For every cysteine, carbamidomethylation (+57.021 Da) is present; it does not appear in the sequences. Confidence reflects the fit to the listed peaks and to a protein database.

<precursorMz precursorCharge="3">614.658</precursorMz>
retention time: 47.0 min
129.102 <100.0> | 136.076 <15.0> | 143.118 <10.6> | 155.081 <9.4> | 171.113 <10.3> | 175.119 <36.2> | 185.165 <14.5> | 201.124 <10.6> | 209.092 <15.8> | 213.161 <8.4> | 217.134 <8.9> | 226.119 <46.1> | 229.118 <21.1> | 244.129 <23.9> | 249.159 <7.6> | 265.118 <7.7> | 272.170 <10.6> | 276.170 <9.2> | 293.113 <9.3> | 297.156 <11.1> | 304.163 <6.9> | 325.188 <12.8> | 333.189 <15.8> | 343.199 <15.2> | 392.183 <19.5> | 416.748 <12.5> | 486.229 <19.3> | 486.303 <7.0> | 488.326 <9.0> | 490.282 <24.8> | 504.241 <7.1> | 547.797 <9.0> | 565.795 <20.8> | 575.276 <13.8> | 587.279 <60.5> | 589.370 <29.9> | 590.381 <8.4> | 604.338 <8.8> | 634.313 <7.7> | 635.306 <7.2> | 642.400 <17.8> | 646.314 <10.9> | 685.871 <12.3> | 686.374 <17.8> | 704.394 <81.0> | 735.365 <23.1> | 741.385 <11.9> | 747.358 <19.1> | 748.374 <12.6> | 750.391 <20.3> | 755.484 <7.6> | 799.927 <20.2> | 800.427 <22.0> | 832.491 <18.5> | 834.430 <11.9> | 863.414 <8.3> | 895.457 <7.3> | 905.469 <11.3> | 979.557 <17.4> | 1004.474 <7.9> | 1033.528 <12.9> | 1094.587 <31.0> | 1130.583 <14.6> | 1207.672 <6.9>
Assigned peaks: immonium Y 136.076 | y1 175.119 | int(SL) 201.124 | b2-H2O 226.119 | int(VE) 229.118 | b2 244.129 | int(EY-CO) 265.118 | int(FK) 276.170 | int(EY) 293.113 | b3-H2O 325.188 | b3 343.199 | int(VEY) 392.183 | y7++ 416.748 | y8++ 490.282 | y9++ 547.797 | y5 589.370 | y10++ 604.338 | b5 635.306 | y11++ 685.871 | y11++ M+1 686.374 | y6 704.394 | y12-H2O++ 741.385 | y12++ 750.391 | y13++ 799.927 | y13++ M+1 800.427 | y7 832.491 | b14++ 834.430 | b7 863.414 | y8 979.557 | y9 1094.587 | y10 1207.672
Possible peptides:
- DKVEYIDFKDTSLLR (0.99)
Modified residues: none | Formula: C83H132N20O27 | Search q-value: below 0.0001 | Protein: Small ribosomal subunit protein bS18B (rpsR2, Q0RAR6) | Taxon: Frankia alni | Observed mass: 1840.952 Da

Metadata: The analysed material came from Frankia alni ACN14a. Sample details: strain: ACN14a. Digestion: trypsin. The mass spectrometer used for acquisition was Q Exactive.